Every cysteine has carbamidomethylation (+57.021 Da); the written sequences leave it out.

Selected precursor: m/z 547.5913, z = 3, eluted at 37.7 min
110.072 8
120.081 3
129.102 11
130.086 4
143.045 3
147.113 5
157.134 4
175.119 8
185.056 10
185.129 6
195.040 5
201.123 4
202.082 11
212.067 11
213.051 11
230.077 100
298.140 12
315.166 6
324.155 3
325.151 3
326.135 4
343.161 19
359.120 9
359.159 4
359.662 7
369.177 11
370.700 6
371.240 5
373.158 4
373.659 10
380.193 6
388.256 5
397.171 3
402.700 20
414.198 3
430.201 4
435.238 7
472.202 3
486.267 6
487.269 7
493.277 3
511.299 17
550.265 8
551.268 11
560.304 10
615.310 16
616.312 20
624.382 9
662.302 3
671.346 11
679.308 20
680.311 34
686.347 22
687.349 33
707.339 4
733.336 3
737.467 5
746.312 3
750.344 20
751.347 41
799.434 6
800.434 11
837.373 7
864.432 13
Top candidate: ELHLNDN[Deamidated]PM[Oxidation]GDAGLK
Chance of being right: 55%
Could also be: ELHLN[Deamidated]DNPM[Oxidation]GDAGLK - 35%
The peaks do not settle the modification site.
From protein: Ribonuclease inhibitor (Rnh1, Q91VI7); Position in protein: 112-126; Organism: Mus musculus; Measured neutral mass: 1639.752 Da
Peak identities, taking the likeliest candidate: 110.072: Imm-H, 129.102: y1-H2O, 130.086: y1-NH3, 147.113: y1, 370.700: y8-CH4SO^2, 380.193: b3, 388.256: y4, 402.700: y8^2, 493.277: b4, 560.304: y6, 707.339: y7, 837.373: b7

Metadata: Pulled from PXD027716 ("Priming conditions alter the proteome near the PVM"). Organism(s): Mus musculus. The sample: strain: T. gondii ME49 expressing GFP and luciferase; material: bone marrow-derived dendritic cells; treatment: Toxoplasma gondii infection; time: 2 h post-infection. Digestion of the proteins employed trypsin. The mass spectrometer used was Q Exactive HF, with HCD as the fragmentation method.